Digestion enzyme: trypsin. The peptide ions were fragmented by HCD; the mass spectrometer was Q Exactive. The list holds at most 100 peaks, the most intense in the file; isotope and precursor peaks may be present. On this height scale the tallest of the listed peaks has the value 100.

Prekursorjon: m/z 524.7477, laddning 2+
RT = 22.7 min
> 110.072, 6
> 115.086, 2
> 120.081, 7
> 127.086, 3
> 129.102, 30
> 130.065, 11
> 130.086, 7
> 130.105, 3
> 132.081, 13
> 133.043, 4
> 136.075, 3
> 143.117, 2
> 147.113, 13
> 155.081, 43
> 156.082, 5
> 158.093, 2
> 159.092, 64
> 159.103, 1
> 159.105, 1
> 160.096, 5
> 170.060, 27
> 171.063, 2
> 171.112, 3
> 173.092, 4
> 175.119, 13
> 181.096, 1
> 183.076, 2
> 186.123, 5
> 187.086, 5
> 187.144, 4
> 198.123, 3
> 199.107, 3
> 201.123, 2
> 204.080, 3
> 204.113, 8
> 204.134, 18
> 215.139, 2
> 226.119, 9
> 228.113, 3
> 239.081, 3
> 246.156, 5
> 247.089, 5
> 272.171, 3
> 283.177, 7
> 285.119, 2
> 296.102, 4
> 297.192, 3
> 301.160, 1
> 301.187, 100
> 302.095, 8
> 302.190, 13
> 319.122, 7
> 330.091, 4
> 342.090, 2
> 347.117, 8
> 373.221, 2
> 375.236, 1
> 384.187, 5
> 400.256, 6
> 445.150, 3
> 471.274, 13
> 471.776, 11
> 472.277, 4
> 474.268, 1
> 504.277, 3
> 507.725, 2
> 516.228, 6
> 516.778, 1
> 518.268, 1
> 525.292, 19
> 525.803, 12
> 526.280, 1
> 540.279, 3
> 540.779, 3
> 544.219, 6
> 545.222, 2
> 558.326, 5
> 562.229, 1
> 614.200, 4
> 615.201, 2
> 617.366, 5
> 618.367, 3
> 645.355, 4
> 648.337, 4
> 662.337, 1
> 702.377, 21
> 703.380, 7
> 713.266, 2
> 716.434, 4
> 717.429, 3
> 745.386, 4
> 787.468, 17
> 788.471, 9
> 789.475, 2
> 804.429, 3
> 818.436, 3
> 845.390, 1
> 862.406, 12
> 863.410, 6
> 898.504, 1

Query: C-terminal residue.
Lysine (K)

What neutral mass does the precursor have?
1047.481 Da, i.e. (m/z − 1.00728) × 2.

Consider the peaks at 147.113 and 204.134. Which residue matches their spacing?
Difference 57.021, in line with glycine (G) (residue mass 57.021).

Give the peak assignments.
| m/z | ion |
|---|---|
| 147.113 | y1 |
| 204.134 | y2 |
| 301.187 | y3 |
| 400.256 | y4 |
| 558.326 | y6 |
| 645.355 | y7 |
| 702.377 | y8 |
| 862.406 | y9 |
| 347.117 | b2 |
| 129.102 | y1-18 |
| 130.086 | y1-17 |
| 186.123 | y2-18 |
| 283.177 | y3-18 |
| 319.122 | a2 |
| 516.228 | precursor-17^2 |
| 127.086 | internal PG-28 |
| 155.081 | internal PG |
| 201.123 | internal TV |
| 133.043 | immonium C(cam) |
| 159.092 | immonium W |
| 130.105 | y1-18+i |
| 160.096 | immonium W+i |
| 302.190 | y3+i |
| 703.380 | y8+i |
| 863.410 | y9+i |

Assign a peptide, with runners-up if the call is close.
WC[+57.0215]GSGTVPGK - 0.99

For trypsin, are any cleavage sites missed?
None were missed.

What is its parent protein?
Platelet-derived growth factor C (PDGFC, Q9NRA1), residues 123 to 132.

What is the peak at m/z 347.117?
What appears at m/z 347.117 is b2, namely the first 2 residues (WC), charge 1+.